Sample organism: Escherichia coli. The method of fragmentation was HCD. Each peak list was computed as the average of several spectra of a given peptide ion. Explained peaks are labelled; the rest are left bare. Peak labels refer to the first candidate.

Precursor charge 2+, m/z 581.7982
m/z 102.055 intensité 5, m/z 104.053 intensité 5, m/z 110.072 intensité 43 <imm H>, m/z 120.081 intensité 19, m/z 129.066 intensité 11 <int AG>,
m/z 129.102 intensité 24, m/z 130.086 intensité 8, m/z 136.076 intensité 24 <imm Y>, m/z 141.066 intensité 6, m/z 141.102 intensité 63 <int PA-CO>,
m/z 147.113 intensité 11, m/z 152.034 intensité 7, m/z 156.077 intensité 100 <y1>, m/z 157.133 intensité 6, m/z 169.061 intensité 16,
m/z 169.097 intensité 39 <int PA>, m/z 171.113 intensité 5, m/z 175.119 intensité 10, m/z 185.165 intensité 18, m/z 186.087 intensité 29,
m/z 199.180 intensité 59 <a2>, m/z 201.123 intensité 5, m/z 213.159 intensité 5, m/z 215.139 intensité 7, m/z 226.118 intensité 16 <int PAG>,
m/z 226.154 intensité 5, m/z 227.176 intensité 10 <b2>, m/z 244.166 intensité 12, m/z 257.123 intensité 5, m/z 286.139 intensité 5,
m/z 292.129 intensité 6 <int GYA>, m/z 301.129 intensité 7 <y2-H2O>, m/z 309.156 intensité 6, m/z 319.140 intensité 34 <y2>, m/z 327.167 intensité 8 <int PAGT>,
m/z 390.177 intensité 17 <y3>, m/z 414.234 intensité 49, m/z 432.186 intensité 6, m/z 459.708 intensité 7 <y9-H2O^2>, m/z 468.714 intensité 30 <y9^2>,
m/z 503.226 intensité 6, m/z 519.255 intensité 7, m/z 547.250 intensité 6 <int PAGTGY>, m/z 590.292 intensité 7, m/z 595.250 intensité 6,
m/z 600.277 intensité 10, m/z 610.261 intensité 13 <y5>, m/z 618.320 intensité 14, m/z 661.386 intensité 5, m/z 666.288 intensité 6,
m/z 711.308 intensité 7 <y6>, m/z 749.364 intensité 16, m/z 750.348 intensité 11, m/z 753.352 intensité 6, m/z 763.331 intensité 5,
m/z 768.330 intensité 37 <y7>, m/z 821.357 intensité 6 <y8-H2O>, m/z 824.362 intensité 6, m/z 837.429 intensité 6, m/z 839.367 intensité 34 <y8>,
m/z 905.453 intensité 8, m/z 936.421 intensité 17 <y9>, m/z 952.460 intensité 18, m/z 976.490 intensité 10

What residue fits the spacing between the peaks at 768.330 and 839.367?
Gap 71.037: alanine (A), residue mass 71.037.

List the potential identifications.
LIPAGTGYAYH
P(correct): 99%

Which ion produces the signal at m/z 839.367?
mz=839.367; ion=y8; description=the last 8 residues (AGTGYAYH), charge 1+

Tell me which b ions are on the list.
b2.

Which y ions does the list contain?
y1, y2, y3, y5, y6, y7, y8 and y9.

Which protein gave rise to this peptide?
DNA-directed RNA polymerase subunit beta' (rpoC, P0A8T7), residues 1356 to 1366.